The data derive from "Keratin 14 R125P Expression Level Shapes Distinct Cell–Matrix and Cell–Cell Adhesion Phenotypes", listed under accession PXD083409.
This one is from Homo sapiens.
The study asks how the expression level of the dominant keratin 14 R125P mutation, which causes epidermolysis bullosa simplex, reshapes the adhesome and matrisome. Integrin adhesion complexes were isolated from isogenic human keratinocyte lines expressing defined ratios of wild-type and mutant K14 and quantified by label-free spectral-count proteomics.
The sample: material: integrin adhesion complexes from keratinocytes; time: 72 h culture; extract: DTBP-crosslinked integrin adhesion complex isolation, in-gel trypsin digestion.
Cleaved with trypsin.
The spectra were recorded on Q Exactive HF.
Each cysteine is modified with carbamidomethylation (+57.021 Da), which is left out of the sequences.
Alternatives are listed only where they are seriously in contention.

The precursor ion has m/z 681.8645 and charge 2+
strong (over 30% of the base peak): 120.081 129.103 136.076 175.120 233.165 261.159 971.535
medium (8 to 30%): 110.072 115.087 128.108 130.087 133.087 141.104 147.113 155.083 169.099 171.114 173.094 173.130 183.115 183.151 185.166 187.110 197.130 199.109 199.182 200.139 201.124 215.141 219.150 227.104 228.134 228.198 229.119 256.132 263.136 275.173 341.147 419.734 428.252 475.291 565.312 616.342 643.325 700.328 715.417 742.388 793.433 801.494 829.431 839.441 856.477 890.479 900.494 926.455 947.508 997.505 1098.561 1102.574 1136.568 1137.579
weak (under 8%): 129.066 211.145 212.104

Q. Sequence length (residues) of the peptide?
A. 12 residues.

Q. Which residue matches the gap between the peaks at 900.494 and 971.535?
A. Gap: 71.041 | Match: alanine (A) | Residue mass: 71.037

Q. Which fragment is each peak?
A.
- imm F, 120.081
- y1, 175.120
- a2, 233.165
- b2, 261.159
- y5, 616.342
- y6, 715.417
- y8, 900.494
- y9, 971.535
- y10, 1102.574

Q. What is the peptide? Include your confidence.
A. FLMAGQVAEQLR
Probability: 0.99

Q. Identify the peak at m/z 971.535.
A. The peak at m/z 971.535 comes from y9, that is, the last 9 residues (AGQVAEQLR), charge 1+.

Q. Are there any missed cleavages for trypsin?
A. Count: 0.

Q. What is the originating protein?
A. Laminin subunit beta-3 (LAMB3, Q13751), residues 829 to 840.

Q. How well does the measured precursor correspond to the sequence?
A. Theoretical m/z = 681.8636, thus error = +1.4 ppm.